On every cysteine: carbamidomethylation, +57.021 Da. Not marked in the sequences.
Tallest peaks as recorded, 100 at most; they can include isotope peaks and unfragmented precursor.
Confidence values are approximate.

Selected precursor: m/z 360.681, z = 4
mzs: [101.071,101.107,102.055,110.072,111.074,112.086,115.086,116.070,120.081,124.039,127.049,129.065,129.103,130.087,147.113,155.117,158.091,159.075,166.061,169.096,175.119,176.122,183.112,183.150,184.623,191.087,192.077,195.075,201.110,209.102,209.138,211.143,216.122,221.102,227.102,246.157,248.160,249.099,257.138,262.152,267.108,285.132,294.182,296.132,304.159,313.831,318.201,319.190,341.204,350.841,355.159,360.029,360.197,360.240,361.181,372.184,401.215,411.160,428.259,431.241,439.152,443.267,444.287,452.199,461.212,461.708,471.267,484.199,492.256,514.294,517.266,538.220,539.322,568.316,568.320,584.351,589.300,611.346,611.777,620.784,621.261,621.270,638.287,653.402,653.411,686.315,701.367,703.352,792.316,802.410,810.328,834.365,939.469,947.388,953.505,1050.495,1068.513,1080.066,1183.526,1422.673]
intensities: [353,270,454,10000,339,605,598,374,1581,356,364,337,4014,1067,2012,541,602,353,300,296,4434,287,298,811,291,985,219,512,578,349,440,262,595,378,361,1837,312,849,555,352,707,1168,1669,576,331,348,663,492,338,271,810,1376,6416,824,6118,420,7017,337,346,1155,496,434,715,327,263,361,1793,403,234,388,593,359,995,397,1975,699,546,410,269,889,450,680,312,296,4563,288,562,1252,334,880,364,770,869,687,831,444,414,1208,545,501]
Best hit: KAGDEHVNSAHFK
P(correct): 0.99
Modifications: none
Elemental formula: C62H94N20O20
Theoretical neutral mass: 1438.6953 Da
Intensity explained: 35%
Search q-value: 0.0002
Protein match: Antibiotic biosynthesis monooxygenase (SRIMR7_09390, A0ABY3YWC6)
Neutral mass: 1438.695 Da
Labelled peaks:
m/z 110.072: imm H
m/z 129.103: y1-H2O
m/z 147.113: y1
m/z 294.182: y2
m/z 120.081: imm F
m/z 703.352: y6
m/z 431.241: y3
m/z 130.087: y1-NH3
m/z 620.784: y11++
m/z 802.410: y7
m/z 939.469: y8
m/z 355.159: b4-NH3
m/z 834.365: b8-NH3
m/z 216.122: y3++
m/z 296.132: SAH internal
m/z 589.300: y5
m/z 1183.526: y10
m/z 439.152: GDEH internal
m/z 102.055: imm E
m/z 621.261: b6-NH3
m/z 1050.495: y9-H2O
m/z 372.184: b4
m/z 1068.513: y9
m/z 484.199: b5-NH3
m/z 313.831: y8+++
m/z 111.074: imm H M+1
m/z 638.287: b6
m/z 183.112: b2-NH3
m/z 686.315: y6-NH3
m/z 101.107: a1
m/z 611.777: y11-H2O++
m/z 461.212: b9-NH3++

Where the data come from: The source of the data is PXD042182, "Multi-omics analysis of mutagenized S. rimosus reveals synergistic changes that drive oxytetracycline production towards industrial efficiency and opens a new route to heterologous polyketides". Biological source: Streptomyces rimosus subsp. rimosus. Protein cleavage by trypsin. MS/MS acquired on Q Exactive HF. The software merged each recognised isotope cluster into one peak at charge 1.